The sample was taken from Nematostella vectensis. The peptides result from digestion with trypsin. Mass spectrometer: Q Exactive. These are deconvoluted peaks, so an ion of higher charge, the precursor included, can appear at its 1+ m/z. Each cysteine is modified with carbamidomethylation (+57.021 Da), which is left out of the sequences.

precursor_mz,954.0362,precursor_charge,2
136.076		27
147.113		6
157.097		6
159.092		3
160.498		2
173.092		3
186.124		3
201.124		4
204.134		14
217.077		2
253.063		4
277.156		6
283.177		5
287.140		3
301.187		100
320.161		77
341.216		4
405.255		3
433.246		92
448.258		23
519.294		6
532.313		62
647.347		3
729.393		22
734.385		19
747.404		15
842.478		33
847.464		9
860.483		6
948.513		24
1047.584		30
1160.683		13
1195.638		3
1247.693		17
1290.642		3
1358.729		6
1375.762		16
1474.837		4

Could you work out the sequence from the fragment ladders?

Precursor: m/z 954.0362; charge: 2+; neutral mass: 1906.058 Da.

Reading from the C-terminal end, the y series starts at water plus a proton (19.018):
y1 147.113: +128.095 = K
y2 204.134: +57.021 = G
y3 301.187: +97.053 = P
y4 448.258: +147.071 = F
y5 519.294: +71.036 = A
y6 647.347: +128.053 = Q
y7 734.385: +87.038 = S
y8 847.464: +113.079 = L/I
y9 948.513: +101.049 = T
y10 1047.584: +99.071 = V
y11 1160.683: +113.099 = L/I
y13 1375.762: +215.079 = a gap that could be N + T, or Q + S
y14 1474.837: +99.075 = V
Last y ion to whole peptide (MH+): 432.23 = an unassigned stretch

b series, read from the N-terminus, beginning at a proton (1.007):
b(n) 157.097: +156.090 = a gap that could be R, or G + V
b(n) 320.161: +163.064 = Y
b(n) 433.246: +113.085 = L/I
b(n) 532.313: +99.067 = V
b(n) 747.404: +215.091 = a gap that could be N + T, or Q + S
b(n) 860.483: +113.079 = L/I

These singly charged ions give only part of the sequence: <156.090>YLV<215.091>LVTLSQAFPGK. L is written for L/I.

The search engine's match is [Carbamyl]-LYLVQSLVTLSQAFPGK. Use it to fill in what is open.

[Carbamyl]-L accounts for the 156.090 gap (calc. 156.090).
QS accounts for the 215.091 gap (calc. 215.091).
The peptide's calculated mass is 1906.056 Da.

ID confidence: 0.90
Ions assigned: imm Y (136.076) | y1 (147.113) | b1 (157.097) | y2-H2O (186.124) | SL internal (201.124) | y2 (204.134) | YL internal (277.156) | y3-H2O (283.177) | y3 (301.187) | b2 (320.161) | LVQ internal (341.216) | a3 (405.255) | b3 (433.246) | y4 (448.258) | y5 (519.294) | b4 (532.313) | y6 (647.347) | b6-H2O (729.393) | y7 (734.385) | b6 (747.404) | b7-H2O (842.478) | y8 (847.464) | b7 (860.483) | y9 (948.513) | y10 (1047.584) | y11 (1160.683) | y12 (1247.693) | y13-NH3 (1358.729) | y13 (1375.762) | y14 (1474.837)